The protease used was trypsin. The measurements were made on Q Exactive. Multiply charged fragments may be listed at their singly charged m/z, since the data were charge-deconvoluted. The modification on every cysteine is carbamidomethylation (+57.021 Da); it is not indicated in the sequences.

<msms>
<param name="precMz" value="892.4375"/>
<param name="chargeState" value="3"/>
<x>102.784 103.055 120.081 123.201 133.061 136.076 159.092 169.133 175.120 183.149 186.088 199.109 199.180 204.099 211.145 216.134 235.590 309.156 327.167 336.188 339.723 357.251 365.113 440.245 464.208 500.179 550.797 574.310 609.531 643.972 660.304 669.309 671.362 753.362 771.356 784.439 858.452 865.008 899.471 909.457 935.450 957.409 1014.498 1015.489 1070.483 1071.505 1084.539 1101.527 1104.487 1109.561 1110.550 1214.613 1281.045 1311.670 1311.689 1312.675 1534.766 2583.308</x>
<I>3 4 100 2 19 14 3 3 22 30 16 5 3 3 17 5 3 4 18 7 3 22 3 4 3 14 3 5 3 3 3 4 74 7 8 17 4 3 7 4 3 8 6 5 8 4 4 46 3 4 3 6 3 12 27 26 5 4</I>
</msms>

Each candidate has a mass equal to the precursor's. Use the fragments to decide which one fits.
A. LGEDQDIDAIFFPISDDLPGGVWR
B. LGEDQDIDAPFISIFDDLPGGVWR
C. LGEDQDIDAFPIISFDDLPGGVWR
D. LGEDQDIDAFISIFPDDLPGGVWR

Best fit: A

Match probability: 0.99
Peak labels:
Imm-F	120.08
Imm-W	159.09
y1	175.12
internal-PI-CO	183.15
internal-PI	211.15
y6(2+)	336.19
y5	574.31
y6	671.36
b7	771.36
y7	784.44
y8	899.47
b9	957.41
y9	1014.50
b10	1070.48
y10	1101.53
y11	1214.61
y12	1311.67